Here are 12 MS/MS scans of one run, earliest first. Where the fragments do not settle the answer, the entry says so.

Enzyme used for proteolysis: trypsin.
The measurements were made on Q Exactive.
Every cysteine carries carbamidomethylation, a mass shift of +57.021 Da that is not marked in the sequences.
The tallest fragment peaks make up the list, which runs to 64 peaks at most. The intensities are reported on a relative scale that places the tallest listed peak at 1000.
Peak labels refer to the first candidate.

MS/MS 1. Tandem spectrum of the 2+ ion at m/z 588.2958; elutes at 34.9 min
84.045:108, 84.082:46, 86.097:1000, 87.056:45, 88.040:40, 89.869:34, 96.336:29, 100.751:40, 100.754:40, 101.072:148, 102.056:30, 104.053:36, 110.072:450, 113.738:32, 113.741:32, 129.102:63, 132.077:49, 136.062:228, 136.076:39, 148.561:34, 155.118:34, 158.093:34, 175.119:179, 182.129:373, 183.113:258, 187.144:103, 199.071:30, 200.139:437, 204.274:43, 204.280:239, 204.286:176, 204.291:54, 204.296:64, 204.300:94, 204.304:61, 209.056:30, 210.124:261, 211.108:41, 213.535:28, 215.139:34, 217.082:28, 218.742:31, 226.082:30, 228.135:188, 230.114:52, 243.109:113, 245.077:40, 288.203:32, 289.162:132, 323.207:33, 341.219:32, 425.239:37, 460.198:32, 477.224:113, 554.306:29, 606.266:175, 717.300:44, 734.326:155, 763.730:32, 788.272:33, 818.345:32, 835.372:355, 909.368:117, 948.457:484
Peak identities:
  175.119 y1 +R
  477.224 y4 +NGM
  606.266 y5 +E
  734.326 y6 +Q
  835.372 y7 +T
  948.457 y8 +L
  228.135 b2 +QV
  341.219 b3 +L
  158.093 y1-NH3
  460.198 y4-NH3
  717.300 y6-NH3
  818.345 y7-NH3
  210.124 b2-H2O
  211.108 b2-NH3
  323.207 b3-H2O
  425.239 b4-NH3
  101.072 a1
  200.139 a2
  187.144 internal LT-CO
  215.139 internal LT
  230.114 internal TQ
  84.045 E-H2O immonium
  86.097 L/I immonium
  87.056 N immonium
  102.056 E immonium
  104.053 M immonium
Best match: QVLTQENGMR
Match confidence: 99%
Explained intensity: 56%
Bonds covered: 6 of 9
Residues the ladder does not order: Q1-V2, N7-M9

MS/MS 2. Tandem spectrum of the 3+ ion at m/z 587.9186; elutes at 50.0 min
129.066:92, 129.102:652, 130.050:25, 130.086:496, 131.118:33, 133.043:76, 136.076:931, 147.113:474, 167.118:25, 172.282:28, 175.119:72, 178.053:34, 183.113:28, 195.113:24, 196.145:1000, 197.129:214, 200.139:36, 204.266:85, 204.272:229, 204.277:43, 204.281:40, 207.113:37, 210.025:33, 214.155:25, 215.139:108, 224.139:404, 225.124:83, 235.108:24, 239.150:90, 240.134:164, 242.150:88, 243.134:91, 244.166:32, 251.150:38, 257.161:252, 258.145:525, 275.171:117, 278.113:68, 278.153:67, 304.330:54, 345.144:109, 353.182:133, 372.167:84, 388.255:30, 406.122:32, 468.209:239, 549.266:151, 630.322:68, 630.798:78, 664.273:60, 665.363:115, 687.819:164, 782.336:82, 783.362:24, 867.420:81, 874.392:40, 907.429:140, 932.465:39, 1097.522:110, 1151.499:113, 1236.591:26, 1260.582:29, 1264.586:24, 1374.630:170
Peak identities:
  147.113 y1 +K
  278.153 y2 +M
  782.336 y6
  235.108 b2 +SF
  372.167 b3 +H
  664.273 b5 +YE
  129.102 y1-H2O
  130.086 y1-NH3
  207.113 a2
  406.122 internal NCM
  133.043 C(cam) immonium
  136.076 Y immonium
Best match: SFHYETSQNCMVMK
Match confidence: 90%
Explained intensity: 33%
Bonds covered: 6 of 13
Residues the ladder does not order: S1-F2, Y4-E5, T6-Q8, N9-V12

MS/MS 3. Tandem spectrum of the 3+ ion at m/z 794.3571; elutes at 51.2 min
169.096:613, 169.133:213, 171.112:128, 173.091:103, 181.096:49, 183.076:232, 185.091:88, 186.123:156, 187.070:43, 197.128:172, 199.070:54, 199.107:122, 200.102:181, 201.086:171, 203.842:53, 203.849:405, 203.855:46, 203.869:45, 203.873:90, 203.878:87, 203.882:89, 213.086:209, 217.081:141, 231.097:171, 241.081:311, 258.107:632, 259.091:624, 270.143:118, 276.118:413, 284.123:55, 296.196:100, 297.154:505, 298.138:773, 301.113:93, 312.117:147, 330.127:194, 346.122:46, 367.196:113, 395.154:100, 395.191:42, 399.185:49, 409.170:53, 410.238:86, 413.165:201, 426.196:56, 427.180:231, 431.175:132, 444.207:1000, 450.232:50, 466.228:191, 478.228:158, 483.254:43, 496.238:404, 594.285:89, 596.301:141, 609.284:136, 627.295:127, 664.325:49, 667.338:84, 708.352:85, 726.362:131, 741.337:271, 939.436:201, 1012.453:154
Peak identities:
  276.118 y2 +QE
  444.207 y4 +PA
  741.337 y7 +PAE
  939.436 y9 +PT
  201.086 b2 +EA
  330.127 b3 +E
  431.175 b4 +T
  627.295 b6 +PV
  726.362 b7 +V
  258.107 y2-H2O
  259.091 y2-NH3
  426.196 y4-H2O
  427.180 y4-NH3
  183.076 b2-H2O
  312.117 b3-H2O
  413.165 b4-H2O
  609.284 b6-H2O
  708.352 b7-H2O
  173.091 a2
  169.096 internal PA
  169.133 internal PV-CO
  171.112 internal TP-CO
  181.096 internal TP-H2O
  187.070 internal GE
  197.128 internal PV
  199.070 internal SE-H2O
  199.107 internal TP
  200.102 internal AQ
  213.086 internal ET-H2O
  217.081 internal SE
  231.097 internal ET
  270.143 internal TPA
  296.196 internal PVV
  297.154 internal PAQ
  298.138 internal PAE
  301.113 internal NGE
  346.122 internal SEE
  367.196 internal PTPA
  395.191 internal PAEP
  399.185 internal AETP
  410.238 internal PVVN
  466.228 internal PAEPA
  496.238 internal PTPAE
  594.285 internal PAEPAQ
  596.301 internal PVVNGE
Best match: EAETPVVNGEASEEPTPAEPAQE
Match confidence: 90%
Explained intensity: 82%
Bonds covered: 9 of 22
Residues the ladder does not order: E1-A2, P5-V6, N8-E14, P15-T16, P17-E19, P20-A21, Q22-E23

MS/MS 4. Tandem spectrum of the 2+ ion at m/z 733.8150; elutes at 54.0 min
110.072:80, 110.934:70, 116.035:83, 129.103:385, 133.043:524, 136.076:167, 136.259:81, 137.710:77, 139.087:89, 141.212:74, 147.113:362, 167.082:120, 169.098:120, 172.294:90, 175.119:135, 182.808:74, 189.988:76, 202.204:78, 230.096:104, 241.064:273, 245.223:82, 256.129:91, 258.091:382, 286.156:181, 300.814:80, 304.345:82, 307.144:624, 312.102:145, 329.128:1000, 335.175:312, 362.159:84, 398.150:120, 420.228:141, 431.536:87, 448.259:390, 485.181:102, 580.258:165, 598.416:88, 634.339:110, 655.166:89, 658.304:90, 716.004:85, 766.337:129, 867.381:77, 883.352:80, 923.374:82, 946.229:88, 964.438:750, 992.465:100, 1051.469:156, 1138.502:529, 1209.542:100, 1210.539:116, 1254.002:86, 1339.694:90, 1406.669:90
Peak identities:
  147.113 y1 +K
  307.144 y2 +C
  420.228 y3 +I
  580.258 y4 +C
  766.337 y5 +W
  867.381 y6 +T
  964.438 y7 +P
  1051.469 y8 +S
  1138.502 y9 +S
  1209.542 y10 +A
  258.091 b2 +CP
  329.128 b3 +A
  129.103 y1-H2O
  398.150 b4-H2O
  485.181 b5-H2O
  133.043 a1
  230.096 a2
  169.098 internal PA
  256.129 internal PAS
  658.304 internal PTWCI
  1210.539 y10 isotope
Best match: CPASSPTWCICK
Match confidence: 99%
Explained intensity: 60%
Bonds covered: 10 of 11
Residues the ladder does not order: C1-P2

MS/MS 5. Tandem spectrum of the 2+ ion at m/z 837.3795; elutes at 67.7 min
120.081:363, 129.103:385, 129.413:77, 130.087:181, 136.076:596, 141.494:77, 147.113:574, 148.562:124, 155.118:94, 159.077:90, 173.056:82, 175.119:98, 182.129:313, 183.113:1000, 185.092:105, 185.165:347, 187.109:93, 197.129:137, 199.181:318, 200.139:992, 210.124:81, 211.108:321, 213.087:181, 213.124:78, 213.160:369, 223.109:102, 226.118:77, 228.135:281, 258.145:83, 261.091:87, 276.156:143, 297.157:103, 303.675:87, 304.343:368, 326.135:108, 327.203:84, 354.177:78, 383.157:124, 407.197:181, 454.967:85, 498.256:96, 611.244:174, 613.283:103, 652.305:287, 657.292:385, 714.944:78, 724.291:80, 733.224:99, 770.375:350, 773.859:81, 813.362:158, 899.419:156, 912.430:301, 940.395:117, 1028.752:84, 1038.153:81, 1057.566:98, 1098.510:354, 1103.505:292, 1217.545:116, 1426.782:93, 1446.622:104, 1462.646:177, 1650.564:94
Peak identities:
  147.113 y1 +K
  276.156 y2 +E
  407.197 y3 +M
  657.292 y5 +SY
  770.375 y6 +L
  899.419 y7 +E
  1103.505 y9 +GF
  1217.545 y10 +N
  1446.622 y13 +DGG
  228.135 b2 +QV
  129.103 y1-H2O
  130.087 y1-NH3
  258.145 y2-H2O
  210.124 b2-H2O
  211.108 b2-NH3
  326.135 b3-NH3
  383.157 b4-NH3
  611.244 b7-NH3
  200.139 a2
  173.056 internal DG
  261.091 internal ME
  120.081 F immonium
  136.076 Y immonium
Best match: QVDGGNGFELSYMEK
Match confidence: 99%
Explained intensity: 47%
Bonds covered: 9 of 14
Residues the ladder does not order: Q1-V2, D3-G5, G7-F8, S11-Y12

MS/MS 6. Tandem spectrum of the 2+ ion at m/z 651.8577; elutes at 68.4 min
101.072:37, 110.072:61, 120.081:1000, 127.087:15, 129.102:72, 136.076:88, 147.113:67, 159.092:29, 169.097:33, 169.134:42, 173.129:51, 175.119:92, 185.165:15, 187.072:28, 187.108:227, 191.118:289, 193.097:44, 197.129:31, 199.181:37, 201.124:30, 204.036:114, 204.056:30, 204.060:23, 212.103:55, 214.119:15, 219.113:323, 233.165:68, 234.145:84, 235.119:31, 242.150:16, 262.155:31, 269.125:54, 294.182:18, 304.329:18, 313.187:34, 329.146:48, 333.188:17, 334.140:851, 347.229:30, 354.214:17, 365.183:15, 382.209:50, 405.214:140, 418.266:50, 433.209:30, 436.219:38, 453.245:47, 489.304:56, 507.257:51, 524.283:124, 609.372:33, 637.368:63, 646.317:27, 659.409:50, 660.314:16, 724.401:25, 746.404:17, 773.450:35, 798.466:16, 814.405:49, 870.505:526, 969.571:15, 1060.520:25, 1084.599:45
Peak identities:
  147.113 y1 +K
  234.145 y2 +S
  347.229 y3 +I
  418.266 y4 +A
  489.304 y5 +A
  659.409 y7 +GL
  773.450 y8 +N
  870.505 y9 +P
  969.571 y10 +V
  1084.599 y11 +D
  219.113 b2 +FA
  334.140 b3 +D
  433.209 b4 +V
  814.405 b8
  129.102 y1-H2O
  191.118 a2
  405.214 a4
  169.134 internal VP-CO
  173.129 internal IS-CO
  187.072 internal AD
  197.129 internal VP
  201.124 internal IS
  212.103 internal PN
  242.150 internal GLA
  269.125 internal PNG
  313.187 internal GLAA
  382.209 internal PNGL
  453.245 internal PNGLA
  524.283 internal PNGLAA
  120.081 F immonium
Best match: FADVPNGLAAISK
Match confidence: 50%
Not ruled out: FADVPNGLAALSK (50%)
Leucine and isoleucine cannot be told apart here.

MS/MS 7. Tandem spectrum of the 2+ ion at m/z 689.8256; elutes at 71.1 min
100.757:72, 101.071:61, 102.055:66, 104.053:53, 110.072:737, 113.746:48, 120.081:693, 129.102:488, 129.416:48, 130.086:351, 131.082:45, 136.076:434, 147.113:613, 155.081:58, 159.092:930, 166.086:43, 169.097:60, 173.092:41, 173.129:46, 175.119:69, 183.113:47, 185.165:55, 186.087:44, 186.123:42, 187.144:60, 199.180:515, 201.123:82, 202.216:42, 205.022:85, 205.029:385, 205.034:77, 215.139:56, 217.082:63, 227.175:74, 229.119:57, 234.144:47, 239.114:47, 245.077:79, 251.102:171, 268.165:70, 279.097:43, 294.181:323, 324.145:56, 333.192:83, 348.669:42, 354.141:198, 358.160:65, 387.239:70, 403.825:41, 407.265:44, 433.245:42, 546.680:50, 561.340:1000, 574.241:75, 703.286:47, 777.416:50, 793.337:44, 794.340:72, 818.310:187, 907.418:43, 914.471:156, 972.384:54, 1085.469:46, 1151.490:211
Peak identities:
  147.113 y1 +K
  294.181 y2 +F
  407.265 y3 +L
  561.340 y5 +PG
  777.416 y7 +TD
  914.471 y8 +H
  279.097 b2 +DY
  703.286 b5 +WHT
  818.310 b6 +D
  972.384 b8 +PG
  1085.469 b9 +L
  129.102 y1-H2O
  130.086 y1-NH3
  251.102 a2
  155.081 internal PG
  217.082 internal TD
  239.114 internal HT
  268.165 internal PGL
  324.145 internal WH
  354.141 internal HTD
  110.072 H immonium
  120.081 F immonium
  136.076 Y immonium
  159.092 W immonium
Best match: DYWHTDPGLFK
Match confidence: 99%
Explained intensity: 68%
Bonds covered: 8 of 10
Residues the ladder does not order: D1-Y2, P7-G8

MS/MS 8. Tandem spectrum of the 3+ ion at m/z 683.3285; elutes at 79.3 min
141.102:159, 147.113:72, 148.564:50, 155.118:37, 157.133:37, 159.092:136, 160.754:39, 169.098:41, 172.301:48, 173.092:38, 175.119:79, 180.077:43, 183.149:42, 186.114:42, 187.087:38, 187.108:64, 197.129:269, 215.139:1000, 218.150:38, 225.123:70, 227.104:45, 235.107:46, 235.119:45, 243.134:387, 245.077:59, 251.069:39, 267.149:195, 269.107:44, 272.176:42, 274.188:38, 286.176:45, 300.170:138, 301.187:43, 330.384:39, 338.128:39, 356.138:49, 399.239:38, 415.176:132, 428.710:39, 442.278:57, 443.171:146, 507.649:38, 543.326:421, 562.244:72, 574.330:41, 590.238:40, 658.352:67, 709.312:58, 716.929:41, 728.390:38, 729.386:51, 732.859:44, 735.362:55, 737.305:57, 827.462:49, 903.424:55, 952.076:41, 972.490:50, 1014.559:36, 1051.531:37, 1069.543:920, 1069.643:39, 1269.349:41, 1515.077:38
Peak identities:
  175.119 y1 +R
  274.188 y2 +V
  442.278 y4 +PA
  543.326 y5 +T
  658.352 y6 +D
  729.386 y7 +A
  972.490 y9 +GW
  1069.543 y10 +P
  903.424 y16++
  243.134 b2 +EI
  1051.531 y10-H2O
  225.123 b2-H2O
  215.139 a2
  141.102 internal PA-CO
  169.098 internal PA
  235.107 internal FS
  235.119 internal HP
  269.107 internal MH
  338.128 internal SMH-H2O
  356.138 internal SMH
  443.171 internal SSMH
  159.092 W immonium
Best match: EIFFSSMHPGWADTPAVR
Match confidence: 99%
Explained intensity: 62%
Bonds covered: 9 of 17
Residues the ladder does not order: E1-I2, F3-H8, G10-W11, P15-A16

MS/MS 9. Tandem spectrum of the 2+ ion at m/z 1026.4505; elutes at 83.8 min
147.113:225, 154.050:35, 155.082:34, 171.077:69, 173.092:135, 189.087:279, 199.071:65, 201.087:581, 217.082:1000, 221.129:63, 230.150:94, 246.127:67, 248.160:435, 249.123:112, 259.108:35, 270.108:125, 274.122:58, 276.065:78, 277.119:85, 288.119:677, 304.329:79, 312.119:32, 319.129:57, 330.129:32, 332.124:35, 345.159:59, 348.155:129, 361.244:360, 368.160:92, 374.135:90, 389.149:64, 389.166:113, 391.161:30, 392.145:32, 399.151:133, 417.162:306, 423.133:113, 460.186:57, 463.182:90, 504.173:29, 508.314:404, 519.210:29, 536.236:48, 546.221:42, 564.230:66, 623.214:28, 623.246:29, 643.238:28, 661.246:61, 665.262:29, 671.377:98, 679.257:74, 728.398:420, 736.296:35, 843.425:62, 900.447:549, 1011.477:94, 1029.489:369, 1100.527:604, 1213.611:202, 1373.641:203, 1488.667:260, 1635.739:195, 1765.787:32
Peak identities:
  147.113 y1 +K
  248.160 y2 +T
  361.244 y3 +L
  508.314 y4 +F
  671.377 y5 +Y
  728.398 y6 +G
  843.425 y7 +D
  900.447 y8 +G
  1029.489 y9 +E
  1100.527 y10 +A
  1213.611 y11 +L
  1373.641 y12 +C
  1488.667 y13 +D
  1635.739 y14 +F
  217.082 b2 +SE
  288.119 b3 +A
  417.162 b4 +E
  564.230 b5 +F
  679.257 b6 +D
  230.150 y2-H2O
  1011.477 y9-H2O
  199.071 b2-H2O
  270.108 b3-H2O
  399.151 b4-H2O
  546.221 b5-H2O
  661.246 b6-H2O
  189.087 a2
  389.166 a4
  536.236 a5
  173.092 internal EA-CO
  201.087 internal EA
  246.127 internal CL-CO
  249.123 internal EF-CO
  259.108 internal EF-H2O
  274.122 internal CL
  276.065 internal DC
  277.119 internal EF
  312.119 internal EAE-H2O
  330.129 internal EAE
  345.159 internal CLA
  348.155 internal AEF
  368.160 internal GYF
  374.135 internal EFD-H2O
  389.149 internal DCL
  392.145 internal EFD
  423.133 internal FDC
  460.186 internal DCLA
  463.182 internal AEFD
Best match: SEAEFDCLAEGDGYFLTK
Match confidence: 99%
Explained intensity: 94%
Bonds covered: 16 of 17
Residues the ladder does not order: S1-E2

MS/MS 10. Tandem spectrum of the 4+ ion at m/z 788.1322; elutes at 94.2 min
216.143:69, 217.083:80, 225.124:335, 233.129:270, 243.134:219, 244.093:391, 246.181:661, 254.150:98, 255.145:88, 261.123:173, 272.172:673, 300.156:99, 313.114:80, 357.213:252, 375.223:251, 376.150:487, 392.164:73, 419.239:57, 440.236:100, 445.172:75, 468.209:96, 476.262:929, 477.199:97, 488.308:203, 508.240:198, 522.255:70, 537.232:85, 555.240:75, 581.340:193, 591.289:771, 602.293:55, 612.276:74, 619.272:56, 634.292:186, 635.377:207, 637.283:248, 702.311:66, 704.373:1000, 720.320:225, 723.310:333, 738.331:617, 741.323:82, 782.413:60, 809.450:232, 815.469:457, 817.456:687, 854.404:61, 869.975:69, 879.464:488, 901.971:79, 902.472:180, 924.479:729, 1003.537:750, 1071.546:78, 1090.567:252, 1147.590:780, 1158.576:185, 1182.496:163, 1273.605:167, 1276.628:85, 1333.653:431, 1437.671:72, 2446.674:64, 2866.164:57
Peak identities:
  246.181 y2 +VK
  375.223 y3 +E
  488.308 y4 +L
  635.377 y5 +F
  782.413 y6 +M[+15.9949]
  879.464 y7 +P
  440.236 y7++
  901.971 y15++
  217.083 b2 +TD
  508.240 b4 +KY
  637.283 b5 +E
  738.331 b6 +T
  357.213 y3-H2O
  815.469 y7-CH4SO
  869.975 y15-CH4SO++
  619.272 b5-H2O
  720.320 b6-H2O
  1182.496 b10-H2O
  376.150 internal PYD
  392.164 internal PM[+15.9949]F
  477.199 internal TPYD
  522.255 internal KYET
  581.340 internal PVRLD
  634.292 internal PM[+15.9949]FLE
Best match: TDKYETPYDSFPVRLDLDDPM[+15.9949]FLEVK
Match confidence: 90%
Explained intensity: 33%
Bonds covered: 11 of 25
Residues the ladder does not order: T1-D2, K3-Y4, P7-F11, P12-D19, V25-K26

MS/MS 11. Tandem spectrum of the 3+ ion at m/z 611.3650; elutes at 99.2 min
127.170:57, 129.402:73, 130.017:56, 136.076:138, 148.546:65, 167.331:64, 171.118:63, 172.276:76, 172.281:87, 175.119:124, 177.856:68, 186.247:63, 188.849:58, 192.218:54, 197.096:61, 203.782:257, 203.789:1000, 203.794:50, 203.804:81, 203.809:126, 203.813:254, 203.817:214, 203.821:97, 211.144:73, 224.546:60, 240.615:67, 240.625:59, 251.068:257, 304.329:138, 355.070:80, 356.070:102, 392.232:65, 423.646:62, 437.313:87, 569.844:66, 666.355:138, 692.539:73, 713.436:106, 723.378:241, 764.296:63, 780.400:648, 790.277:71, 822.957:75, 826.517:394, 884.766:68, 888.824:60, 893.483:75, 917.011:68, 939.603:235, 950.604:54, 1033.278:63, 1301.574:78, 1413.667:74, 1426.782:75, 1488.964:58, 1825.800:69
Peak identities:
  175.119 y1 +R
  666.355 y6
  723.378 y7 +G
  780.400 y8 +G
  893.483 y9 +L
  713.436 b6
  826.517 b7 +L
  939.603 b8 +I
  437.313 internal LPLL
  136.076 Y immonium
Best match: KFNLPLLILGGGGYTIR
Match confidence: 90%
Explained intensity: 31%
Bonds covered: 7 of 16
Residues the ladder does not order: K1-L6, G12-I16

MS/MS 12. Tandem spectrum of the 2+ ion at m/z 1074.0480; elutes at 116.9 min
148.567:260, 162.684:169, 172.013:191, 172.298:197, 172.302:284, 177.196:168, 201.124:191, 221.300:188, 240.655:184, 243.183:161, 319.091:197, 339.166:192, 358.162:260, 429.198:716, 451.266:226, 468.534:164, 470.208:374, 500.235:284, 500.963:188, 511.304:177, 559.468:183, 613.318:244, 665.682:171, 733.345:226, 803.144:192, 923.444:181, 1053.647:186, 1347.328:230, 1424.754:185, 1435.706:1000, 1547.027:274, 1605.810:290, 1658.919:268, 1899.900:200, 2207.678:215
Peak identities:
  451.266 y3 +YLR
  923.444 y7
  1435.706 y12
  1605.810 y14 +AV
  358.162 b3 +DLE
  429.198 b4 +A
  613.318 b6 +IA
  201.124 a2
Best match: DLEAIAVGLNEVVEEDYLR
Match confidence: 90%
Explained intensity: 35%
Bonds covered: 7 of 18
Residues the ladder does not order: D1-E3, G8-V12, V13-D16, Y17-R19